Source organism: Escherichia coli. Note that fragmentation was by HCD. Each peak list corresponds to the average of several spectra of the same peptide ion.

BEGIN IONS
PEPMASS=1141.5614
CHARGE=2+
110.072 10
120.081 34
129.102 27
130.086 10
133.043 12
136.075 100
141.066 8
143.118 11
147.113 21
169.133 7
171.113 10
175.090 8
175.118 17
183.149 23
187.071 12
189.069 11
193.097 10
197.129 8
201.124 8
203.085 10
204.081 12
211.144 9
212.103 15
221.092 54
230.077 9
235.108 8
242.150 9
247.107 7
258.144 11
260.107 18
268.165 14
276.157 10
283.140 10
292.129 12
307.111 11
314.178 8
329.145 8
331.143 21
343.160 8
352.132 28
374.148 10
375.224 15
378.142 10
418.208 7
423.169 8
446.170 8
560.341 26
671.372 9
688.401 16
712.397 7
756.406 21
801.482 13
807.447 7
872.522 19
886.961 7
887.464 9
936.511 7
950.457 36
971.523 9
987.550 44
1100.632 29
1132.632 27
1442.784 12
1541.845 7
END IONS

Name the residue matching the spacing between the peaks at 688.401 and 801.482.
A gap of 113.081 fits leucine or isoleucine (L/I), residue mass 113.084.

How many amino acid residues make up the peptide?
21 residues in total.

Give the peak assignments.
y1-H2O 129.102, y1-NH3 130.086, immonium C(cam) 133.043, immonium Y 136.075, int(AV-CO) 143.118, y1 147.113, int(AV) 171.113, int(DA) 187.071, a2 193.097, b2-H2O 203.085, b2 221.092, int(DN) 230.077, int(LQ) 242.150, y2-H2O 258.144, y2 276.157, int(QGK) 314.178, int(VDN) 329.145, int(C(+57.02)AV) 331.143, int(DNL) 343.160, int(AAC(+57.02)A) 374.148, y3 375.224, int(C(+57.02)AVD) 446.170, y5 560.341, y6-NH3 671.372, y6 688.401, y7 801.482, y8 872.522, y16²⁺ 886.961, y16²⁺ 13C 887.464, y9 987.550, y10 1100.632, y13 1442.784, y14 1541.845

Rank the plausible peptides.
YGM(+15.99)AAC(+57.02)AVDNLIDALQGKVEK
Match confidence: secure, 99%

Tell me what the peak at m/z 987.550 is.
m/z 987.550 represents y9, namely the last 9 residues (DALQGKVEK), charge 1+.

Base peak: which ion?
m/z 136.075 is due to immonium Y, that is, the immonium ion of tyrosine.

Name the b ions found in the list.
b2.

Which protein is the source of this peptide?
Glyoxylate/hydroxypyruvate reductase B (ghrB, P37666), residues 295 to 315.